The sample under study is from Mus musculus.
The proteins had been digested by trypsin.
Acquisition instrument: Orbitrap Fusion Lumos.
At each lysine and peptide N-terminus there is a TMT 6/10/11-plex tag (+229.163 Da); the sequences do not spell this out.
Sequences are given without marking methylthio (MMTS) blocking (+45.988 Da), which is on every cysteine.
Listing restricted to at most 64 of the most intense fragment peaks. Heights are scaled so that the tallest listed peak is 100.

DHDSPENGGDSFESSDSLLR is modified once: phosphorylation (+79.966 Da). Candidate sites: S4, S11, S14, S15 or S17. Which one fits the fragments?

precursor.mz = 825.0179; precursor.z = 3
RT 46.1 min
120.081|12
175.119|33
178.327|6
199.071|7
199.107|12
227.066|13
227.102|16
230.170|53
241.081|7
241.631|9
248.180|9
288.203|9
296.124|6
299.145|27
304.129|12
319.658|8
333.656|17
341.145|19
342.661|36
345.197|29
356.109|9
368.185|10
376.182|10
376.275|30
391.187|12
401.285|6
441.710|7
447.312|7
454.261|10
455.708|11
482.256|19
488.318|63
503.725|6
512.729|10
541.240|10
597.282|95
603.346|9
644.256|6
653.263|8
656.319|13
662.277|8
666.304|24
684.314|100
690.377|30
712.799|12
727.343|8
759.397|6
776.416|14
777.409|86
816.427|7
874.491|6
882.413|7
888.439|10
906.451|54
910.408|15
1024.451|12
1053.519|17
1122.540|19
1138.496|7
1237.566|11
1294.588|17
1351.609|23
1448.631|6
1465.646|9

The location is S11: DHDSPENGGDS(ph)FESSDSLLR. The site that agrees with y7 at 777.409, y8 at 906.451 and y9 at 1053.519 is S11 and not S14. S11 fits y6 at 690.377, y7 at 777.409 and y8 at 906.451; the alternative, S15, fails to. It is S11, and not S17, that fits y4 at 488.318, y7 at 777.409 and y8 at 906.451.

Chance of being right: 99%
Fragment annotation:
120.08 imm. F
175.12 y1
199.11 internal PE-CO
227.10 internal PE
230.17 tag ion
241.63 b2++
288.20 y2
299.15 b3++
333.66 b4-H2O++
341.15 internal PEN
342.66 b4++
345.20 b1
391.19 b5++
401.29 y3
454.26 a2
455.71 b6++
482.26 b2
488.32 y4
503.73 b7-H2O++
512.73 b7++
541.24 b8++
597.28 b3
603.35 y5
656.32 a4
666.30 b4-H2O
684.31 b4
690.38 y6
759.40 y7-H2O
777.41 y7
882.41 a6
888.44 y8-H2O
906.45 y8
910.41 b6
1024.45 b7
1053.52 y9
1122.54 y10-H3PO4
1138.50 b9
1237.57 y11-H3PO4
1294.59 y12-H3PO4
1351.61 y13-H3PO4
1465.65 y14-H3PO4